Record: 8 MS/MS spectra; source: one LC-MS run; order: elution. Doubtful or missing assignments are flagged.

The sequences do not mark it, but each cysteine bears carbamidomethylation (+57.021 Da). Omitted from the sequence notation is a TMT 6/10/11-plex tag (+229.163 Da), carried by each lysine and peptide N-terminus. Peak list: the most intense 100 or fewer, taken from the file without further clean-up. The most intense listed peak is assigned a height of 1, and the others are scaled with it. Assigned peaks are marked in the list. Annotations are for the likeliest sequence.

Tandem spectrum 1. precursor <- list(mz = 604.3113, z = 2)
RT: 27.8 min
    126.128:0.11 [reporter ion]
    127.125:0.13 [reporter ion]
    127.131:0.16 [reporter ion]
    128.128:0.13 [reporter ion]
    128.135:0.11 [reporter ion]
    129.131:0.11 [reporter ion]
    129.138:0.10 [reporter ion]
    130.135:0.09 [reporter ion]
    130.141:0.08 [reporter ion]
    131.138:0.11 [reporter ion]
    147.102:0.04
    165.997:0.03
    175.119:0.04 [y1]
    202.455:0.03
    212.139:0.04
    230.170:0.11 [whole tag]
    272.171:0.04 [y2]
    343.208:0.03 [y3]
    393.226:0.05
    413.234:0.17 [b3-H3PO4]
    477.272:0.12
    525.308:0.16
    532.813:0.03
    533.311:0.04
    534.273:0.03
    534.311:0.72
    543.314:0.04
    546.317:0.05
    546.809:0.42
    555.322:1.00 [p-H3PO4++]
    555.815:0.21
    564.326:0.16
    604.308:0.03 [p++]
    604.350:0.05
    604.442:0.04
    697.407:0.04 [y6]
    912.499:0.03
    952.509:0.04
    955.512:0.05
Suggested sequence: GGS[+79.9663]PTRAPR (0.99)
Mods: phosphorylation on S3
Molecular formula: C44[13C]4H84N16[15N]O17P
Protein: Myelin-associated oligodendrocyte basic protein (Mobp, Q9D2P8)
Species: Mus musculus
Order not fixed by the main ion series: G1-S3, P4-R6

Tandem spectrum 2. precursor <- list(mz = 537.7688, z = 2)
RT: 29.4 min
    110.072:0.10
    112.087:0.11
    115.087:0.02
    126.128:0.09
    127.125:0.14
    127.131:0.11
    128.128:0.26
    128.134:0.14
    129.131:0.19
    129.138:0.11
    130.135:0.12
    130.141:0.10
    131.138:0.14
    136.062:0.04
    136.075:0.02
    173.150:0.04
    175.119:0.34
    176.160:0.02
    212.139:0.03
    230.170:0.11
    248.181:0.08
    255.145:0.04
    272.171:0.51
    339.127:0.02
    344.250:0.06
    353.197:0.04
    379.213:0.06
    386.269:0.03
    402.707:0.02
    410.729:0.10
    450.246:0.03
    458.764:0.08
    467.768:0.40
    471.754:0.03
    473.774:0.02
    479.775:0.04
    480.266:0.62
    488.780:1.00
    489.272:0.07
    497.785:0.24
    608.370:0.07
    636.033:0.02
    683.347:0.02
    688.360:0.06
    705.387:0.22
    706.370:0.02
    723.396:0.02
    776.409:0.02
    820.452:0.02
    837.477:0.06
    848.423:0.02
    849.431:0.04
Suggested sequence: no confident match

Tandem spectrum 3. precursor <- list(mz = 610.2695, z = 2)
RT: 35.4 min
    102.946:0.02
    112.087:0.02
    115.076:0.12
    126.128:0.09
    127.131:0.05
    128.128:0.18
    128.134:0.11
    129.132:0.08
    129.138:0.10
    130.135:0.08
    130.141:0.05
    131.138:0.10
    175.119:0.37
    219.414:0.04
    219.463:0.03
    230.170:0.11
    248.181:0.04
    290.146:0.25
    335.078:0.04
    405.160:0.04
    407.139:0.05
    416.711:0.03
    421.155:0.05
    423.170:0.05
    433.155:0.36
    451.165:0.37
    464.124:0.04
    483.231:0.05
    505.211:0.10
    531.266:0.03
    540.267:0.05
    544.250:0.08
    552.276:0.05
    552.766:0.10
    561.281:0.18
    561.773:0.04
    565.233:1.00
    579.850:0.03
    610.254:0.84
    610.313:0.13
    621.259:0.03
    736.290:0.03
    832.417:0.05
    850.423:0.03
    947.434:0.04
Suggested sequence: no reliable match

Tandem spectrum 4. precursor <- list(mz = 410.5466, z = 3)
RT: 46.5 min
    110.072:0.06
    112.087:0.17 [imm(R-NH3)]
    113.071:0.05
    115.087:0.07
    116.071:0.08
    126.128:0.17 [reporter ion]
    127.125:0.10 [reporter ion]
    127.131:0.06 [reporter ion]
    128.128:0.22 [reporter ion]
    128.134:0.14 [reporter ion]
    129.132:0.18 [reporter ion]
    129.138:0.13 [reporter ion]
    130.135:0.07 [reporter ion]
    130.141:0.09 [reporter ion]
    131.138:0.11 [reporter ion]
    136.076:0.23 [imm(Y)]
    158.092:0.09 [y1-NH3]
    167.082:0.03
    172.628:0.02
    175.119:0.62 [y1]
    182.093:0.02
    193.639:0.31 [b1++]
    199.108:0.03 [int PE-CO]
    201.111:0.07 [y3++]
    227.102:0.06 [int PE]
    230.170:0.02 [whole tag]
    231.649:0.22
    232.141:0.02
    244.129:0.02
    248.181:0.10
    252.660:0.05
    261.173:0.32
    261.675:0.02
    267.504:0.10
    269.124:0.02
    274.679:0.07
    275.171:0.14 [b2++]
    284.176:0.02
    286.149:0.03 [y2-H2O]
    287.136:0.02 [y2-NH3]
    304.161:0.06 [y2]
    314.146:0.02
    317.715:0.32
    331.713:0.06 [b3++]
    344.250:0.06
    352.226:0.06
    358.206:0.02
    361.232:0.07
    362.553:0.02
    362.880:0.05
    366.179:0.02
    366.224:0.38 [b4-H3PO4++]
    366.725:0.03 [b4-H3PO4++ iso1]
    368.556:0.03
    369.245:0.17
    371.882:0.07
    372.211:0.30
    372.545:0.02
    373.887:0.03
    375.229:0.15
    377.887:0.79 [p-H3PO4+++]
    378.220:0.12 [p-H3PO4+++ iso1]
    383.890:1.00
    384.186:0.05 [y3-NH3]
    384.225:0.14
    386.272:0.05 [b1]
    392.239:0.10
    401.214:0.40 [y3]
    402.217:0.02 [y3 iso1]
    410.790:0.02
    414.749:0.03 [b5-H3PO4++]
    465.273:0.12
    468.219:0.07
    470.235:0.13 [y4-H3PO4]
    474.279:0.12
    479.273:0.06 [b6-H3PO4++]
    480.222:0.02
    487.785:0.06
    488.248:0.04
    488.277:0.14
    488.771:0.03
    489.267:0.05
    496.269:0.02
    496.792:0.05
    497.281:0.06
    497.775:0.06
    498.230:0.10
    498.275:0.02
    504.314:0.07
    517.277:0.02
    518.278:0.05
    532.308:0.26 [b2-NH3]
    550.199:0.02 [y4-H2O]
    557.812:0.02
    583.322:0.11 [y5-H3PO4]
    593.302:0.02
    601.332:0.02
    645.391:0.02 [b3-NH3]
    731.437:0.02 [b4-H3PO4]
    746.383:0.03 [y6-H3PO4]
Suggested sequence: RYLS[+79.9663]PER (0.99)
Mods: phosphorylation on S4
Molecular formula: C48[13C]4H86N14[15N]O17P
Protein: Isoform 3 of Echinoderm microtubule-associated protein-like 2 (Eml2, Q7TNG5-3)
Species: Mus musculus
Order not fixed by the main ion series: none

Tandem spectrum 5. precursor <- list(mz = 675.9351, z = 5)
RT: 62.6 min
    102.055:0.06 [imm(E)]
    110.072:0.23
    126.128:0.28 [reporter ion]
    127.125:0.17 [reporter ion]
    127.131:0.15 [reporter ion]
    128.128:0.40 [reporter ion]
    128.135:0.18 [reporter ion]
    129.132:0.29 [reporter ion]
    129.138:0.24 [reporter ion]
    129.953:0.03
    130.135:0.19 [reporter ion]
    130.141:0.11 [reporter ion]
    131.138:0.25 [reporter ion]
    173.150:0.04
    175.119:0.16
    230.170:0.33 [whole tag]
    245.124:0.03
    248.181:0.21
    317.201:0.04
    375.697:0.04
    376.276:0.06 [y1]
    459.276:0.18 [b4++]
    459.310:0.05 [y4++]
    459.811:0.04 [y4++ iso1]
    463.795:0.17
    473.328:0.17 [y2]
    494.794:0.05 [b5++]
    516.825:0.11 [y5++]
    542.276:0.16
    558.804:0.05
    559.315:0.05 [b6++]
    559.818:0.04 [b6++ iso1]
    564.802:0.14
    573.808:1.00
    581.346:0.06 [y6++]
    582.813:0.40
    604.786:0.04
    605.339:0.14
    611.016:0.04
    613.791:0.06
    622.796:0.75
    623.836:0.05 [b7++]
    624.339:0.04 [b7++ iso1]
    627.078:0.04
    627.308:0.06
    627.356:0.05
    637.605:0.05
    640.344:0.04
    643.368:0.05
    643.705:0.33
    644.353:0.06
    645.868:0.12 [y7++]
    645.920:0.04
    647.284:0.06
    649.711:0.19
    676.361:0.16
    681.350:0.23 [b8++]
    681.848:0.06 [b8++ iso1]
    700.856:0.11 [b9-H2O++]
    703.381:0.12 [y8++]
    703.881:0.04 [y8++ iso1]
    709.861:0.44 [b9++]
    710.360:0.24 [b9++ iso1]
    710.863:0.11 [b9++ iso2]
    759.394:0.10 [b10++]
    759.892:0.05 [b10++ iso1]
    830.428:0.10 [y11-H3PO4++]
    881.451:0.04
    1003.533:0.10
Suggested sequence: QKSDAEEDGVTGS[+79.9663]QDEEDSKPK (0.80) or QKSDAEEDGVT[+79.9663]GSQDEEDSKPK (0.05)
Protein: Calnexin (Canx, P35564)
Species: Mus musculus

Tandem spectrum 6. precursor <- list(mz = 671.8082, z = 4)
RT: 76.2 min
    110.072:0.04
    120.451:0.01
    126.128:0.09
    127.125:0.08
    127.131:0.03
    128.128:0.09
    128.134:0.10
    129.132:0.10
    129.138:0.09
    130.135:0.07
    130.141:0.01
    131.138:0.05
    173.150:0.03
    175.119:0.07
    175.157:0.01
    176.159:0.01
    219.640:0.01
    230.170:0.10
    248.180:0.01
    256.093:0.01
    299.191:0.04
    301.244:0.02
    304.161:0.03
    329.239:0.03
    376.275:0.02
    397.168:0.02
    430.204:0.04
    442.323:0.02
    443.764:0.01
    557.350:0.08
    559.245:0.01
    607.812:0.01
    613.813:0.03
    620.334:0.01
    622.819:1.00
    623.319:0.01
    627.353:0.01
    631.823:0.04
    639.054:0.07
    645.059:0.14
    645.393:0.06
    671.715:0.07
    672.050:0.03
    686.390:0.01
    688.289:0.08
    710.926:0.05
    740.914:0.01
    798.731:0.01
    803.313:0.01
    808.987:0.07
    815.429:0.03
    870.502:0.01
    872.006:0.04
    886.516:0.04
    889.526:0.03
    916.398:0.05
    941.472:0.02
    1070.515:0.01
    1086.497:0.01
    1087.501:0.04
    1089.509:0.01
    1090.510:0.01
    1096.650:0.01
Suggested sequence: none found

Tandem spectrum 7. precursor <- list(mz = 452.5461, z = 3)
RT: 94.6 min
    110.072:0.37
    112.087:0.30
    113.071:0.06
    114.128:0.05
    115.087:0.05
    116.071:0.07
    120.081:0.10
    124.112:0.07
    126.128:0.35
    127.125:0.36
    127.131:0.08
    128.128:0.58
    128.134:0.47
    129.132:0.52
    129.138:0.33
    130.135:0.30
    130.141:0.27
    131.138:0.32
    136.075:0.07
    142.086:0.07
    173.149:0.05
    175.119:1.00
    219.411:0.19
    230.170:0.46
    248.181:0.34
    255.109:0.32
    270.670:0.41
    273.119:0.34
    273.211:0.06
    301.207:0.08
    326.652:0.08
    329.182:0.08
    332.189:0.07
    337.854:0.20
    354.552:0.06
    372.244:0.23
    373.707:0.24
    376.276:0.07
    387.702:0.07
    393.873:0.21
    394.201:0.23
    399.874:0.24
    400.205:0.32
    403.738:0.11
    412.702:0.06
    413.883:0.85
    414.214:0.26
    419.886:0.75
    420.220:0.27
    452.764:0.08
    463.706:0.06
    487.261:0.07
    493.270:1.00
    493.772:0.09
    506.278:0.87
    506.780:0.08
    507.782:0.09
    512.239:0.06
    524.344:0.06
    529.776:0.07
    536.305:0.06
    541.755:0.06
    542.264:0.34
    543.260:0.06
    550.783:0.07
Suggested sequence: no reliable match

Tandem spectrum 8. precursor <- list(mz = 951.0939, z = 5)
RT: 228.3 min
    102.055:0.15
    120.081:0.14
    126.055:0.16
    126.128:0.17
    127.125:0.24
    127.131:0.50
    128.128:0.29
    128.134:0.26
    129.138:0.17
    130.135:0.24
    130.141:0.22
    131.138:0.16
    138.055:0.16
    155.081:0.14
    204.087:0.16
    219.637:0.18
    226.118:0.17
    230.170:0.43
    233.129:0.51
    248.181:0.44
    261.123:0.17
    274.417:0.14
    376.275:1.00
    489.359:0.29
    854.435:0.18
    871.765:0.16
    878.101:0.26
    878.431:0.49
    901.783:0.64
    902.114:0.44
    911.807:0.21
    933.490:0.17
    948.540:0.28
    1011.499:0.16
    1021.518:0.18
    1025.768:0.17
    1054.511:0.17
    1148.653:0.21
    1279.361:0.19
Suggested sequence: no reliable match

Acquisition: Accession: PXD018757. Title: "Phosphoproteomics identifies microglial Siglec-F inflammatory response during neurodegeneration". The sample comes from Mus musculus. Phosphoproteomics of mouse models of neurodegeneration (CK-p25, 5XFAD, Tau P301S) in hippocampus and cortex, compared with wild-type or control mice. TMT-multiplexed peptides were enriched for phosphotyrosine, MAPK/CDK substrate motifs or global phosphopeptides. Conditions of this sample: method: TMT labelled, phosphopeptide enrichment, LC-MS/MS. Digested with trypsin. MS2 fragmentation method: HCD.